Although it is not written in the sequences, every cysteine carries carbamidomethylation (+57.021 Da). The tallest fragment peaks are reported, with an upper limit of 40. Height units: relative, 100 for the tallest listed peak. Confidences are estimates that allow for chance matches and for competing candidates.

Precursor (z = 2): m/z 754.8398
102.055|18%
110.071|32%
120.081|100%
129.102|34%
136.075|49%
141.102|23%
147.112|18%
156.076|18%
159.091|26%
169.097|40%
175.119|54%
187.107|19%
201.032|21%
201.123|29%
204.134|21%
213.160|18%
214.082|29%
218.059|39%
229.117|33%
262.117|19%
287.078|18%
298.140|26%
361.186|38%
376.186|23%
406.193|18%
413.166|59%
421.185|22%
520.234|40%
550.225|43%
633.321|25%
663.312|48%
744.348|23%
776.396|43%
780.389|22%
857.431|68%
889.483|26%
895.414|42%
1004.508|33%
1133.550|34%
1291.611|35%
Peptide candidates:
- GCSAEDLLLEMDR [50%]
- GCSAEDLLIEMDR [50%]
Mass alone cannot separate the I and L versions.
Explained peaks for the leading candidate:
102.055|18% (imm E)
110.071|32% (?)
120.081|100% (?)
129.102|34% (?)
136.075|49% (?)
141.102|23% (?)
147.112|18% (?)
156.076|18% (?)
159.091|26% (?)
169.097|40% (?)
175.119|54% (y1)
187.107|19% (?)
201.032|21% (?)
201.123|29% (?)
204.134|21% (?)
213.160|18% (?)
214.082|29% (?)
218.059|39% (b2)
229.117|33% (?)
262.117|19% (?)
287.078|18% (b3-H2O)
298.140|26% (?)
361.186|38% (?)
376.186|23% (?)
406.193|18% (?)
413.166|59% (?)
421.185|22% (y3)
520.234|40% (?)
550.225|43% (y4)
633.321|25% (?)
663.312|48% (y5)
744.348|23% (?)
776.396|43% (y6)
780.389|22% (?)
857.431|68% (?)
889.483|26% (y7)
895.414|42% (?)
1004.508|33% (y8)
1133.550|34% (y9)
1291.611|35% (y11)
Probable second peptide in the scan: LLHYCGLPAEDVDFINSDGK, charge 3, m/z 755.03; its peaks: y1 (147.11) | y2 (204.13) | y4 (406.19) | y5 (520.23) | y6 (633.32) | b6 (744.35) | y7 (780.39) | b7 (857.43) | y8 (895.41)

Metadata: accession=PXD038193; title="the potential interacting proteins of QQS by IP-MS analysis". organism=Arabidopsis thaliana. Sample conditions: material: anthers; time: flower stage 12-15; genotype: QQS overexpression (35S:QQS-Flag); extract: anti-FLAG immunoprecipitation. Digestion protease: trypsin. Instrument = LTQ; fragmentation = HCD.